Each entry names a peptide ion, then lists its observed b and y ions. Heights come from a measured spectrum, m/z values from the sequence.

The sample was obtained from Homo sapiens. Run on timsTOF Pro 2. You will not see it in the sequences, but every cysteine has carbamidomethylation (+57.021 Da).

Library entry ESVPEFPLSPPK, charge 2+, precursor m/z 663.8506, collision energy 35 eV
BEGIN PEAKS
1083.536, 0.039 <b10>
1011.551, 1.000 <y9>
914.498, 0.494 <y8>
785.456, 0.408 <y7>
638.387, 0.587 <y6>
542.246, 0.444 <b5>
541.334, 0.292 <y5>
428.250, 0.580 <y4>
413.203, 0.416 <b4>
341.218, 0.459 <y3>
316.150, 0.626 <b3>
244.166, 0.541 <y2>
END PEAKS

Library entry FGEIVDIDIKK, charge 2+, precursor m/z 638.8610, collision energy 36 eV
BEGIN PEAKS
1130.609, 0.154 <b10>
1129.646, 0.222 <y10>
943.582, 0.643 <y8>
889.430, 0.203 <b8>
830.498, 1.000 <y7>
731.430, 0.532 <y6>
661.319, 0.495 <b6>
616.403, 0.342 <y5>
546.292, 0.268 <b5>
503.319, 0.385 <y4>
447.224, 0.474 <b4>
388.292, 0.234 <y3>
334.140, 0.308 <b3>
275.208, 0.074 <y2>
205.097, 0.329 <b2>
END PEAKS

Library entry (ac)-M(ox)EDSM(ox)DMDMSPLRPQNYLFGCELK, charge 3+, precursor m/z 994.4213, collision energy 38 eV
BEGIN PEAKS
1396.605, 0.460 <y23^2>
1368.662, 0.767 <y11>
1332.084, 0.455 <y22^2>
1231.055, 0.744 <y20^2>
1160.325, 0.557 <b9>
1157.537, 0.727 <y19^2>
1100.023, 1.000 <y18^2>
1034.503, 0.886 <y17^2>
1029.507, 0.676 <y8>
1029.285, 0.551 <b8>
914.258, 0.631 <b7>
911.469, 0.659 <y15^2>
867.953, 0.903 <y14^2>
866.444, 0.324 <y7>
783.217, 0.523 <b6>
762.885, 0.875 <y12^2>
753.360, 0.756 <y6>
684.834, 0.608 <y11^2>
606.292, 0.653 <y5>
521.155, 0.614 <b4>
434.123, 0.955 <b3>
319.096, 0.153 <b2>
END PEAKS

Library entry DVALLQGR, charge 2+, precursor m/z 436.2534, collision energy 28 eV
BEGIN PEAKS
657.404, 0.629 <y6>
640.366, 0.653 <b6>
586.367, 0.597 <y5>
473.283, 0.565 <y4>
360.199, 0.671 <y3>
286.140, 1.000 <b3>
END PEAKS

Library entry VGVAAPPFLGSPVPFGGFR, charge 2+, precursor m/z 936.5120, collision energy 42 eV
BEGIN PEAKS
1020.526, 0.882 <y10>
739.414, 0.986 <b8>
680.352, 1.000 <y6>
495.293, 0.778 <b6>
398.240, 0.583 <b5>
END PEAKS

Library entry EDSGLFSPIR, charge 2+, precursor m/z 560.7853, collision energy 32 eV
BEGIN PEAKS
991.521, 0.237 <y9>
876.494, 0.413 <y8>
789.462, 0.344 <y7>
732.440, 0.729 <y6>
619.356, 1.000 <y5>
502.214, 0.339 <b5>
472.288, 0.840 <y4>
389.130, 0.195 <b4>
385.256, 0.661 <y3>
332.109, 0.223 <b3>
245.077, 0.413 <b2>
END PEAKS

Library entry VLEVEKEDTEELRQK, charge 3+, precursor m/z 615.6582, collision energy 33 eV
BEGIN PEAKS
1404.697, 0.147 <y11>
1147.559, 0.362 <y9>
1018.516, 0.267 <y8>
942.478, 0.178 <b8>
903.489, 0.212 <y7>
873.449, 0.303 <y14^2>
849.931, 0.210 <b14^2>
827.451, 0.200 <b7>
816.907, 1.000 <y13^2>
802.442, 0.259 <y6>
752.386, 0.269 <y12^2>
707.851, 0.143 <b12^2>
702.852, 0.418 <y11^2>
673.399, 0.162 <y5>
638.331, 0.331 <y10^2>
544.357, 0.578 <y4>
509.762, 0.540 <y8^2>
471.743, 0.301 <b8^2>
452.248, 0.337 <y7^2>
441.271, 0.319 <b4>
431.272, 0.303 <y3>
342.202, 0.406 <b3>
337.203, 0.362 <y5^2>
275.171, 0.319 <y2>
213.160, 0.341 <b2>
END PEAKS

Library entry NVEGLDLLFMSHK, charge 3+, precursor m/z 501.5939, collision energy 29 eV
BEGIN PEAKS
875.481, 0.255 <y7>
762.397, 0.258 <y6>
649.313, 1.000 <y5>
628.294, 0.200 <b6>
513.267, 0.284 <b5>
502.244, 0.169 <y4>
438.244, 0.353 <y7^2>
371.204, 0.212 <y3>
284.172, 0.348 <y2>
END PEAKS

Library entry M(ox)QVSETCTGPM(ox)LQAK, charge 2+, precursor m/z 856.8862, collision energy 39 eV
BEGIN PEAKS
1021.481, 0.483 <y9>
861.450, 0.610 <y8>
760.402, 0.978 <y7>
703.381, 0.352 <y6>
591.244, 0.610 <b5>
375.170, 1.000 <b3>
346.208, 0.659 <y3>
END PEAKS

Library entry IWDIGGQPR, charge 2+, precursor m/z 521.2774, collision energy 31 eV
BEGIN PEAKS
928.464, 0.269 <y8>
742.384, 1.000 <y7>
627.357, 0.424 <y6>
514.273, 0.627 <y5>
415.198, 0.737 <b3>
END PEAKS

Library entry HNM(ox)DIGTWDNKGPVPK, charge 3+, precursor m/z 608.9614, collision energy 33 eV
BEGIN PEAKS
1200.474, 0.668 <b10>
1198.621, 0.207 <y11>
1141.600, 0.254 <y10>
1086.431, 0.497 <b9>
1040.552, 0.482 <y9>
971.404, 0.425 <b8>
854.473, 0.730 <y8>
791.359, 0.839 <b14^2>
785.325, 0.357 <b7>
739.446, 0.326 <y7>
693.299, 0.865 <b12^2>
684.277, 0.301 <b6>
656.356, 1.000 <y12^2>
627.255, 0.622 <b5>
625.403, 0.508 <y6>
571.304, 0.668 <y10^2>
520.780, 0.793 <y9^2>
514.171, 0.647 <b4>
497.308, 0.865 <y5>
252.109, 0.953 <b2>
244.166, 0.663 <y2>
END PEAKS